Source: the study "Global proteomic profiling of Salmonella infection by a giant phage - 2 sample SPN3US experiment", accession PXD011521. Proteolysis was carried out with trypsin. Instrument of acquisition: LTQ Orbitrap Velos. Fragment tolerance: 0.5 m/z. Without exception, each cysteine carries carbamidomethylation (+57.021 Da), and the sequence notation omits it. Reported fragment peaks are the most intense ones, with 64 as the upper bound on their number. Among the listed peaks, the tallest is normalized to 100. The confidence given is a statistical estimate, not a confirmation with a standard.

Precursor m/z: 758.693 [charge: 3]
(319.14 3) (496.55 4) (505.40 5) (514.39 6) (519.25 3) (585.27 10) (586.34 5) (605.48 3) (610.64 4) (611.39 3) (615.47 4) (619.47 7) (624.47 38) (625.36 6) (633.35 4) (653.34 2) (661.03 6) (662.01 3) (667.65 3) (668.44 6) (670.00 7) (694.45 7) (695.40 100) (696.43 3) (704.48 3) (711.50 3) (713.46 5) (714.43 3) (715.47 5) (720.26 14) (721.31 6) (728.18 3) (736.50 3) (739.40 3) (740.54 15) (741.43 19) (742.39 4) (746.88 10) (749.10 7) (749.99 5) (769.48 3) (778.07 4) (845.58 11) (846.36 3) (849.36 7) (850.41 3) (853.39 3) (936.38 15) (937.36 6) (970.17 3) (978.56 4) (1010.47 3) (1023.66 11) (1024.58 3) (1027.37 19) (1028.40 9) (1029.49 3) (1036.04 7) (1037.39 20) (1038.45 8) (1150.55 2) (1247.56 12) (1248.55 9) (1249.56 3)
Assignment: VENKNPGNSSPITSESNTVDGK, 45%; alternatively VENKNPGNSSPITSESNSIDGK, 45%
The evidence is split between these peptides.
Ion assignments, assuming the first: 319.14 (y(3) +DGK); 519.25 (y(5) +TV); 633.35 (y(6) +N); 720.26 (y(7) +S); 849.36 (y(8) +E); 936.38 (y(9) +S); 1037.39 (y(10) +T); 1150.55 (y(11) +I); 1247.56 (y(12) +P); 624.47 (y(12)++); 845.58 (y(17)++); 1023.66 (y(20)++ +NKN); 585.27 (b(5)); 739.40 (b(7) +PG); 853.39 (b(8) +N); 1027.37 (b(10) +SS); 713.46 (b(14)++); 978.56 (b(19)++); 1036.04 (b(20)++ +D); 586.34 (b(5) M+1); 850.41 (y(8) M+1); 937.36 (y(9) M+1); 1028.40 (b(10) M+1); 1038.45 (y(10) M+1); 1248.55 (y(12) M+1)